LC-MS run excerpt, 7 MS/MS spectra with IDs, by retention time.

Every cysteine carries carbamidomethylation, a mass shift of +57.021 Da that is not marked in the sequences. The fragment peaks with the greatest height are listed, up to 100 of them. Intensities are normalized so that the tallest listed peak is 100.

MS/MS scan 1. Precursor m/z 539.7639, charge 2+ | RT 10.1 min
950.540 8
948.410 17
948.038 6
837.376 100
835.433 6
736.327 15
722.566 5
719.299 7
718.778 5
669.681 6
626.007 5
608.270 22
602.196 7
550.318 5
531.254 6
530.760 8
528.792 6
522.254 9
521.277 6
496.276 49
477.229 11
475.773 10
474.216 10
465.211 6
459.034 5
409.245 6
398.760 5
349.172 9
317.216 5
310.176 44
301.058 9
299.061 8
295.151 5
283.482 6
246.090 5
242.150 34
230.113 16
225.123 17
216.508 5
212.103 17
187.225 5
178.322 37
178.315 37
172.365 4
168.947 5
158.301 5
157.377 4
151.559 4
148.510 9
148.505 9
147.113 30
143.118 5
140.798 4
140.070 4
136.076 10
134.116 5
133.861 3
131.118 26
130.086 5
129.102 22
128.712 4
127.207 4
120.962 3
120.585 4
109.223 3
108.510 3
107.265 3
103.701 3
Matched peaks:
ion	m/z
y1-H2O	129.10
y1-NH3	130.09
y1	147.11
b2-NH3	225.12
y4-H2O++	230.11
b2	242.15
y3	349.17
y8-H2O++	474.22
y4	477.23
parent-H2O++	530.76
parent-NH3++	531.25
y5	608.27
y6-NH3	719.30
y6	736.33
y7	837.38
y8-NH3	948.41
Leading candidate: LQTQMQSDK [high, 99%]
Modified residues: none
Bond coverage: 6 of 8

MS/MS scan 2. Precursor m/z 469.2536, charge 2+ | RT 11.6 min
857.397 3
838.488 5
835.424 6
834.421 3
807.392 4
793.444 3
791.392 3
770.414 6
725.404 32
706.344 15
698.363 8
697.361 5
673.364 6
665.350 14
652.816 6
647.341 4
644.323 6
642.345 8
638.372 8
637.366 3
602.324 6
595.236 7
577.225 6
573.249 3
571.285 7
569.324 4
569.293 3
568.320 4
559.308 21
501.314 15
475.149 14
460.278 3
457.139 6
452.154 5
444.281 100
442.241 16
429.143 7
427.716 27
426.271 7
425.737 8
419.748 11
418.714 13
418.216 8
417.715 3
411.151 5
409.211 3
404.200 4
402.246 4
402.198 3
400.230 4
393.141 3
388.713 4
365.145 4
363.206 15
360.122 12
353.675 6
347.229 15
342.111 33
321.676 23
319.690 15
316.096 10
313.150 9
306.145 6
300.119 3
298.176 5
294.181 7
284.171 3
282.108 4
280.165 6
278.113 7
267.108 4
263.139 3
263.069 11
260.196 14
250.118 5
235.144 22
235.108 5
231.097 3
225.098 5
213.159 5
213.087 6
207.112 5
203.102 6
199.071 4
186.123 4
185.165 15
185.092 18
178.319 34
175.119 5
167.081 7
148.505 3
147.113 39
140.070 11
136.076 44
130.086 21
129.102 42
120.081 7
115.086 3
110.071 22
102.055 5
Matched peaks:
ion	m/z
Imm-E	102.06
Imm-F	120.08
y1-H2O	129.10
y1-NH3	130.09
y1	147.11
y2	294.18
y6-NH3++	388.71
b4	402.20
y7++	425.74
b6	644.32
y5-H2O	647.34
y5	665.35
b7	791.39
y6	793.44
Leading candidate: SGKEELFK [fairly high, 90%]
Modified residues: none
Bond coverage: 6 of 7
Probably mixed in: VLSHVQVR, charge 2, m/z 469.28; its peaks: y1 175.12, b2 213.16, y3 402.25, y4 501.31, y5 638.37, y6 725.40, y7 838.49

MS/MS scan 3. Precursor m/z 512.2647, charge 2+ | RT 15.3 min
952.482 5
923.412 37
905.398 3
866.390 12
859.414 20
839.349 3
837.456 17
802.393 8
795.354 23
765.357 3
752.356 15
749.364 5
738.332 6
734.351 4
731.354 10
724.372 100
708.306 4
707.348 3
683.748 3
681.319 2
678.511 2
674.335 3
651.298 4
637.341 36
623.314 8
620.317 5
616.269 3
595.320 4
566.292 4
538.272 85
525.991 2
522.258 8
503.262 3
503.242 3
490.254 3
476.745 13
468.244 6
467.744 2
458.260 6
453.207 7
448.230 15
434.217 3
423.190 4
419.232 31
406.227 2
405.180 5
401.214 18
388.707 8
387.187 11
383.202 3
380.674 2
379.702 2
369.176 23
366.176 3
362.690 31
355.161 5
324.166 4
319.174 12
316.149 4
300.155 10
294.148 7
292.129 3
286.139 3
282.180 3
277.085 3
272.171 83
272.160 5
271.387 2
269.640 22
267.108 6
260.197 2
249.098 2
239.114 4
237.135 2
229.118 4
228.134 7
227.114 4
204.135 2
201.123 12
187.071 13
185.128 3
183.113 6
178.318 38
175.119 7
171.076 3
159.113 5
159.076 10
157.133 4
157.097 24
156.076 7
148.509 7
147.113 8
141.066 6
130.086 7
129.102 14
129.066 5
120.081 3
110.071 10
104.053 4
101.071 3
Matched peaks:
ion	m/z
Imm-H	110.07
a2	159.08
y1	175.12
int IS-H2O	183.11
b2	187.07
int IS	201.12
int DI	229.12
int VH	237.14
int HE-CO	239.11
int HE-H2O	249.10
int HE	267.11
y4++	269.64
a3	272.16
y2	272.17
b3	300.16
int DIS	316.15
y5++	319.17
int SVH	324.17
y6++	362.69
int VHE	366.18
b4-H2O	369.18
y3-H2O	383.20
b4	387.19
y3	401.21
y7++	419.23
int SVHE	453.21
y8-H2O++	467.74
b5-H2O	468.24
y8++	476.75
parent-H2O++	503.26
y4	538.27
a6	595.32
y5-NH3	620.32
b6	623.31
y5	637.34
y6-NH3	707.35
y6	724.37
b7-H2O	734.35
b7	752.36
y7	837.46
y8	952.48
Leading candidate: ADISVHEPR [high, 99%]
Modified residues: none
Bond coverage: 8 of 8
Probably mixed in: VGAGSEVEM[+15.9949]K, charge 2, m/z 511.75; its peaks: y1 147.11, b2 157.10, b3 228.13, y2 294.15, y3 423.19, y4 522.26, y5 651.30, y6 738.33, y7 795.35, y8 866.39, y9 923.41

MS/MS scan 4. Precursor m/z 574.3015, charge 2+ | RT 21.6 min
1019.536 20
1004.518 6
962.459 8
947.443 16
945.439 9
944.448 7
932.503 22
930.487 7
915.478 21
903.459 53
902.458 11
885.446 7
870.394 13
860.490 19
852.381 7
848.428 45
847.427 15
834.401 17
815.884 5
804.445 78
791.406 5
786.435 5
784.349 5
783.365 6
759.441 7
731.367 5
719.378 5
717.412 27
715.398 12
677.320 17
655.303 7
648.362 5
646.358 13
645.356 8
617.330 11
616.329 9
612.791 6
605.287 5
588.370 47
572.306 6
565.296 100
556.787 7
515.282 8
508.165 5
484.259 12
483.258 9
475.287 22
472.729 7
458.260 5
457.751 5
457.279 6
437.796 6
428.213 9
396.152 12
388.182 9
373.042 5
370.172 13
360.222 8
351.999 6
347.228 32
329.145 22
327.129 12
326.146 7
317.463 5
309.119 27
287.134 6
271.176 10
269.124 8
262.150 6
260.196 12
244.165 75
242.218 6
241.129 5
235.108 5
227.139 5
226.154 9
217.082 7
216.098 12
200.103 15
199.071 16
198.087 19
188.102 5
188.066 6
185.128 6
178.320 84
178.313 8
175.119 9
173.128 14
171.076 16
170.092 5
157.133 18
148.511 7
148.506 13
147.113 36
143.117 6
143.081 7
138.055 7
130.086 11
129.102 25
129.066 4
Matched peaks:
ion	m/z
y1-H2O	129.10
y1-NH3	130.09
y1	147.11
a2	188.10
b2-H2O	198.09
b2-NH3	199.07
b2	216.10
y2	260.20
b3-H2O	326.15
b3-NH3	327.13
y3	347.23
y4-H2O	457.28
y8-H2O++	457.75
y4-NH3	458.26
y4	475.29
parent-H2O++	565.30
y5	588.37
b6-H2O	655.30
y6	717.41
b7-H2O	783.37
b7-NH3	784.35
y7-H2O	786.44
y7	804.45
b8-H2O	870.39
y8-NH3	915.48
y8	932.50
y9	1019.54
Leading candidate: QSQSELQSLK [high, 99%]
Modified residues: none
Bond coverage: 9 of 9

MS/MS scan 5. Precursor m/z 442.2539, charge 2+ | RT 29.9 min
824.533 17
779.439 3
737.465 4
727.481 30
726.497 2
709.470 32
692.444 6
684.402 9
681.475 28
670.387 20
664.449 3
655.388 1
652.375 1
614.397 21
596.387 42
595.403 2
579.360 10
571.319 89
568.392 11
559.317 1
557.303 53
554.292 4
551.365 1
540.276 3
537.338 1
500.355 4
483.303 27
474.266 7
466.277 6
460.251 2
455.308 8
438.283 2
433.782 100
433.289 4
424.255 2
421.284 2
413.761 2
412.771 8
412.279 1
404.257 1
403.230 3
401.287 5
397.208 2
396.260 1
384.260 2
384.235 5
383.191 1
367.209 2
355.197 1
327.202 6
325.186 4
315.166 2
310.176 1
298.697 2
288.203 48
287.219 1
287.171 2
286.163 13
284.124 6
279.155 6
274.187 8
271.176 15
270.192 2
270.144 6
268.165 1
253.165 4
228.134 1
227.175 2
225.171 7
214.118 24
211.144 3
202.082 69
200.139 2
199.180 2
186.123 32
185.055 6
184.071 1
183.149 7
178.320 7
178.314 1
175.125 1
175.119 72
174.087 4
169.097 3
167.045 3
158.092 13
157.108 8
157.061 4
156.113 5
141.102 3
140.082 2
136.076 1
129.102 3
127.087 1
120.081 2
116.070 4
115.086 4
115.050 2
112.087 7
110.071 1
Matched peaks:
ion	m/z
Imm-R-NH3	112.09
y1-H2O	157.11
y1-NH3	158.09
y1	175.12
a2	186.12
b2	214.12
int IPG	268.17
y2	274.19
y5++	279.16
int PGE	284.12
b3-NH3	310.18
b3	327.20
int PGEV	383.19
a4	396.26
int IPGE	397.21
y3	403.23
b4	424.26
y4	460.25
y5-NH3	540.28
y5	557.30
y6-H2O	652.38
y6	670.39
Leading candidate: NVIPGEVR [high, 99%]
Modified residues: none
Bond coverage: 6 of 7
Probably mixed in: RLNVLLR, charge 2, m/z 442.30; its peaks: b2 270.19, y2 288.20, b3 384.24, y3 401.29, b4 483.30, y4 500.36, b5 596.39, y5 614.40, b6 709.47, y6 727.48

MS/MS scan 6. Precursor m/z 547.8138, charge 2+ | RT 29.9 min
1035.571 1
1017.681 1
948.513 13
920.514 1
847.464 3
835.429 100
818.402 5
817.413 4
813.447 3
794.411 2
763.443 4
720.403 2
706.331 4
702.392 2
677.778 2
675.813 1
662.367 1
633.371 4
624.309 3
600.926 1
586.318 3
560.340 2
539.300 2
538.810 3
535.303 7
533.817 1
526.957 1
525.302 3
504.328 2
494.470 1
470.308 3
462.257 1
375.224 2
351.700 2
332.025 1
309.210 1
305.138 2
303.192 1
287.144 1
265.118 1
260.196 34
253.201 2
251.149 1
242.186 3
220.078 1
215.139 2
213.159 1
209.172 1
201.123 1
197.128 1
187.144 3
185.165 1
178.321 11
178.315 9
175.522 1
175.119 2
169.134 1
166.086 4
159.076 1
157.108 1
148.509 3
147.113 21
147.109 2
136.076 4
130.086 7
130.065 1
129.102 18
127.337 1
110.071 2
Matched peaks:
ion	m/z
y1-H2O	129.10
y1-NH3	130.09
Imm-Y	136.08
y1	147.11
int VL-CO	185.17
int LT-CO	187.14
int LT-H2O	197.13
int VL	213.16
int LT	215.14
y2-H2O	242.19
y2	260.20
int TY	265.12
b6-H2O++	351.70
y3	375.22
y4	462.26
b4	470.31
parent-H2O++	538.81
parent-NH3++	539.30
b5	633.37
b6-H2O	702.39
b6	720.40
b7-H2O	817.41
b7-NH3	818.40
b7	835.43
y8-H2O	920.51
b8	948.51
Leading candidate: RVLTYSDLK [high, 99%]
Modified residues: none
Bond coverage: 5 of 8

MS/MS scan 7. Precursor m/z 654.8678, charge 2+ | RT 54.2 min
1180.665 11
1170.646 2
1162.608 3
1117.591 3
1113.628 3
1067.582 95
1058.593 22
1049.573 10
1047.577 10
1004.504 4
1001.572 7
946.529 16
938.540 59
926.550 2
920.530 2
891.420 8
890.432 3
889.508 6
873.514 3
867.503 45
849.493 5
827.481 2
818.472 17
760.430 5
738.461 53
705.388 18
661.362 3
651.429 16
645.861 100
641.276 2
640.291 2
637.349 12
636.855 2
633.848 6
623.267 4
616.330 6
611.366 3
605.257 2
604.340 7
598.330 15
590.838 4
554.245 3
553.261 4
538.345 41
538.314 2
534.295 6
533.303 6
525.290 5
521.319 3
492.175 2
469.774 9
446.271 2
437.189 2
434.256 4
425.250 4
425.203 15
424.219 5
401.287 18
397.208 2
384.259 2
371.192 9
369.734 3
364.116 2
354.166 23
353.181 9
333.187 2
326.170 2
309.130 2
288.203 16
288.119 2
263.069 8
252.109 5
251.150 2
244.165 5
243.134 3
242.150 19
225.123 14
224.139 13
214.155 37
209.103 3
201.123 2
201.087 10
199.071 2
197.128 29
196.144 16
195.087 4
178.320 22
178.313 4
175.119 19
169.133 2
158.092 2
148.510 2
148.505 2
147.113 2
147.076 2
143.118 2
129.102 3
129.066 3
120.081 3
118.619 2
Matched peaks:
ion	m/z
y1-NH3	158.09
y1	175.12
int EA	201.09
int SI	201.12
a2	214.16
b2-H2O	224.14
b2-NH3	225.12
b2	242.15
int LE	243.13
int IH	251.15
int AES	288.12
y2	288.20
b3-H2O	353.18
b3-NH3	354.17
y6++	369.73
b3	371.19
y3-NH3	384.26
y3	401.29
b4-H2O	424.22
b4-NH3	425.20
y7-H2O++	425.25
y7++	434.26
y8++	469.77
y4-NH3	521.32
y9-H2O++	525.29
y9++	534.30
y4	538.35
b5-H2O	553.26
b5-NH3	554.25
y10++	590.84
b6-H2O	640.29
b6-NH3	641.28
parent-H2O++	645.86
y5	651.43
y6	738.46
y7-H2O	849.49
y7	867.50
b8-H2O	890.43
b8-NH3	891.42
y8-H2O	920.53
y8	938.54
b9-NH3	1004.50
y9-H2O	1049.57
y9	1067.58
b10-NH3	1117.59
y10	1180.67
Leading candidate: QLEAESIHIIR [high, 99%]
Modified residues: none
Bond coverage: 10 of 10

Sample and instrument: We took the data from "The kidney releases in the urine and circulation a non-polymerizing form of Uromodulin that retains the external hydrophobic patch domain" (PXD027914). Sample details: organism: Homo sapiens; method: Orbitrap Fusion Lumos, trypsin digest, EThcD. The protease here was trypsin. Fragmentation technique: HCD.